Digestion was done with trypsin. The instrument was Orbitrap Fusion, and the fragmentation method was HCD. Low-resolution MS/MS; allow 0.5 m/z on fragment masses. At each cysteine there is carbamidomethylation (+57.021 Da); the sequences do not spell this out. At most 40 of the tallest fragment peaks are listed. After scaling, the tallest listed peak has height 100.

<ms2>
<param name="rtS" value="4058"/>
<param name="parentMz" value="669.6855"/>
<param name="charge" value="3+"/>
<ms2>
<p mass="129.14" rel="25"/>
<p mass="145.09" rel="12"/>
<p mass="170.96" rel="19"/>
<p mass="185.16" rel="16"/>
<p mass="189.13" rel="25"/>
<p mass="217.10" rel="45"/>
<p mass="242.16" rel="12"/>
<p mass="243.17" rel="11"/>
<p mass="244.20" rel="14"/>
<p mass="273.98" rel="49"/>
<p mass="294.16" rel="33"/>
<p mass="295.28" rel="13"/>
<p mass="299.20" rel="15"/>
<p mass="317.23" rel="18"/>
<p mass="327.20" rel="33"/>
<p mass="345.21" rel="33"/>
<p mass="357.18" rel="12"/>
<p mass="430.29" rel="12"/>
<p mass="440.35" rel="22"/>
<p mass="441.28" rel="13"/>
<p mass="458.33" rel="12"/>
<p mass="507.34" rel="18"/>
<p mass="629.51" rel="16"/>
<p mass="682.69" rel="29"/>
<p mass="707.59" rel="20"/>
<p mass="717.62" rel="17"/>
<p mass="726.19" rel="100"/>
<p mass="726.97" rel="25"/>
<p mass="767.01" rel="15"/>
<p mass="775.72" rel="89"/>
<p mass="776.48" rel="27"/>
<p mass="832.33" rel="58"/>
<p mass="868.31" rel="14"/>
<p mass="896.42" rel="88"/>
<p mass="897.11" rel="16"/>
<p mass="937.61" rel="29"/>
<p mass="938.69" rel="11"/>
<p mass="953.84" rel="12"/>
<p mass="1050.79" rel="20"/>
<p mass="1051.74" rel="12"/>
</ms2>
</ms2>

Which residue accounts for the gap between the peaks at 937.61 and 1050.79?
The interval measures 113.18 and matches leucine or isoleucine (L/I), residue mass 113.08.

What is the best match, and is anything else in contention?
TDGALVSANKLDDTVNVFK
Confidence: high, 99%

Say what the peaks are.
129.14 (y1-H2O+), 189.13 (a2+), 217.10 (b2+), 273.98 (b3+), 294.16 (y2+), 317.23 (a4+), 327.20 (b4-H2O+), 345.21 (b4+), 430.29 (a5+), 440.35 (b5-H2O+), 458.33 (b5+), 507.34 (y4+), 682.69 (y12++), 707.59 (y6+), 726.19 (y13++), 775.72 (y14++), 832.33 (y15++), 896.42 (y17++), 937.61 (y8+), 938.69 (y8+ iso1), 953.84 (y18++), 1050.79 (y9+), 1051.74 (y9+ iso1)